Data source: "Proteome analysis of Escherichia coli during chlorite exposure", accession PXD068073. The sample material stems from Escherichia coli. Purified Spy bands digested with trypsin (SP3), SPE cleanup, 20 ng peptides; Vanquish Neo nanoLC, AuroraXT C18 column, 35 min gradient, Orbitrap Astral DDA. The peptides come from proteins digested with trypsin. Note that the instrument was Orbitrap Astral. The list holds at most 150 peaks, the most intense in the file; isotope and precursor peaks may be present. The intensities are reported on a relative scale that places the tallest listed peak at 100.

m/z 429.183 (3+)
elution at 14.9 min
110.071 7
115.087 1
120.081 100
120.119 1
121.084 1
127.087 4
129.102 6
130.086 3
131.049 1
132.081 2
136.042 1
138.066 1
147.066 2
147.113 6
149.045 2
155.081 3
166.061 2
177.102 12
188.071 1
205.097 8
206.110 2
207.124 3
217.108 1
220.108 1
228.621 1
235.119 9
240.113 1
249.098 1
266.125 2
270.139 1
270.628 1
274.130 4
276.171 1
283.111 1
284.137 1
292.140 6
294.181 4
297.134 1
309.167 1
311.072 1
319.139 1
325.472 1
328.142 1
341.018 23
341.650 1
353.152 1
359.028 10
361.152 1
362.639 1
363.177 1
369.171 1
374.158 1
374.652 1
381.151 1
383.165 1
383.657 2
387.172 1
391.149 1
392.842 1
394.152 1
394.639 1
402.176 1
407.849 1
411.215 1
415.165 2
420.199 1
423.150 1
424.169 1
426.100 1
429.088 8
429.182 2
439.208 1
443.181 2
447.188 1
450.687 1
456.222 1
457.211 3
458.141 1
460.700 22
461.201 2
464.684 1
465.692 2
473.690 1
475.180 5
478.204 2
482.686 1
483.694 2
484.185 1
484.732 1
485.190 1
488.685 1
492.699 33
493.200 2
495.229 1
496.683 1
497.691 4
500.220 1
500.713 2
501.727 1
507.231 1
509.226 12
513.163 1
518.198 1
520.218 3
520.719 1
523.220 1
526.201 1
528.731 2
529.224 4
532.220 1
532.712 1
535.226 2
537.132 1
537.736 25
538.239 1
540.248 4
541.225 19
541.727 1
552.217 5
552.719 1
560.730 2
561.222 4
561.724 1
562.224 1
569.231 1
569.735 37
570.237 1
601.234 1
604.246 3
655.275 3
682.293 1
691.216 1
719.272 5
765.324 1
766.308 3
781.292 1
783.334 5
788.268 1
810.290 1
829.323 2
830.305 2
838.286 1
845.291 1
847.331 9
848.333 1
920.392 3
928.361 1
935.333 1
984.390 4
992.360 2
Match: FGPHQDM[Oxidation]M[Dioxidation]FK (confidence 0.90)
PTMs: oxidation on M7 and dioxidation on M8
Molecular formula: C56H80N14O17S2
Calculated mass: 1284.5267 Da
Explained intensity: 74%
From protein: Periplasmic chaperone Spy (spy, Q8XDZ4)
Observed mass: 1284.527 Da
Residues whose order the peaks leave open: none
Fragment assignments: 110.071 imm H, 120.081 imm F, 121.084 imm F 13C, 127.087 int. GP-CO, 129.102 y1-H2O, 130.086 y1-NH3, 147.113 y1, 155.081 int. GP, 177.102 a2, 205.097 b2, 207.124 int. PH-CO, 220.108 b4 2+, 235.119 int. PH, 266.125 int. HQ, 276.171 y2-H2O, 284.137 b5 2+, 292.140 int. GPH, 294.181 y2, 311.072 int. M[Oxidation]M[Dioxidation], 341.650 b6 2+, 361.152 y8 3+, 363.177 int. PHQ, 381.151 int. HQD, 407.849 precursor-CH4SO 3+, 411.215 a4, 415.165 b7 2+, 420.199 int. GPHQ, 424.169 y6 2+, 426.100 int. DM[Oxidation]M[Dioxidation], 429.182 precursor 3+, 439.208 b4, 457.211 y3, 458.141 int. M[Oxidation]M[Dioxidation]F, 460.700 y7-CH4SO 2+, 461.201 y7-CH4SO 2+ 13C, 478.204 int. PHQD, 483.694 y7-H2O 2+, 484.185 y7-NH3 2+, 492.699 y7 2+, 493.200 y7 2+ 13C, 496.683 b8 2+, 509.226 y8-CH4SO 2+, 532.220 y8-H2O 2+, 532.712 y8-NH3 2+, 537.736 y9-CH4SO 2+, 538.239 y9-CH4SO 2+ 13C, 540.248 y4-CH4SO, 541.225 y8 2+, 541.727 y8 2+ 13C, 560.730 y9-H2O 2+, 569.735 y9 2+, 570.237 y9 2+ 13C, 604.246 y4, 655.275 y5-CH4SO, 682.293 b6, 719.272 y5, 783.334 y6-CH4SO, 788.268 int. PHQDM[Oxidation]M[Dioxidation], 829.323 b7, 830.305 y6-NH3, 847.331 y6, 848.333 y6 13C, 920.392 y7-CH4SO, 928.361 b8-CH4SO, 984.390 y7, 992.360 b8